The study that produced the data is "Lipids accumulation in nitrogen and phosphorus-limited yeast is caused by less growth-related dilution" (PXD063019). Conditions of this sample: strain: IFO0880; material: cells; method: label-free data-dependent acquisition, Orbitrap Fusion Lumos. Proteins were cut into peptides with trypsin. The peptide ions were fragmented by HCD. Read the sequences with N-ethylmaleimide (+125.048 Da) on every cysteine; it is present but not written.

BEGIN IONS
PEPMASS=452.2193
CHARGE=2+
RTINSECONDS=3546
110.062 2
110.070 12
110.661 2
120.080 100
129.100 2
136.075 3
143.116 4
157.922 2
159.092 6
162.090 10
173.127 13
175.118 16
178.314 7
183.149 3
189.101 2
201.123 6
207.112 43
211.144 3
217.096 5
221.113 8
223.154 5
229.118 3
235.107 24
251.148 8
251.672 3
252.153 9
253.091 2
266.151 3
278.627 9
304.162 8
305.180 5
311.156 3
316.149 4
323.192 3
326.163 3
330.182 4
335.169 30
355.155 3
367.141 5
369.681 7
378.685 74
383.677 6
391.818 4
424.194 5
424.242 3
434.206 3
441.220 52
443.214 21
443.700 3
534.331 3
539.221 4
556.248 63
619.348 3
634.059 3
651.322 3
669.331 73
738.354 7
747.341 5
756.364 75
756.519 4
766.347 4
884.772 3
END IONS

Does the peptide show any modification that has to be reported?
Modifications to report: none.

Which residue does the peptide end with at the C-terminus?
R, arginine.

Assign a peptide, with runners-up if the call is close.
FSLDHER
Posterior probability: 99%

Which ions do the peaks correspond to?
175.118 -> y_1+; 304.162 -> y_2+; 441.220 -> y_3+; 556.248 -> y_4+; 278.627 -> y_4++; 669.331 -> y_5+; 335.169 -> y_5++; 756.364 -> y_6+; 378.685 -> y_6++; 235.107 -> b_2+; 424.194 -> y_3-NH3+; 539.221 -> y_4-NH3+; 651.322 -> y_5-H2O+; 326.163 -> y_5-H2O++; 738.354 -> y_6-H2O+; 369.681 -> y_6-H2O++; 217.096 -> b_2-H2O+; 330.182 -> b_3-H2O+; 207.112 -> a_2+; 443.214 -> precursor-H2O++; 173.127 -> int(SL-CO); 201.123 -> int(SL); 229.118 -> int(LD); 253.091 -> int(DH); 316.149 -> int(SLD); 110.070 -> Imm-H; 120.080 -> Imm-F

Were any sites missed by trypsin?
Zero.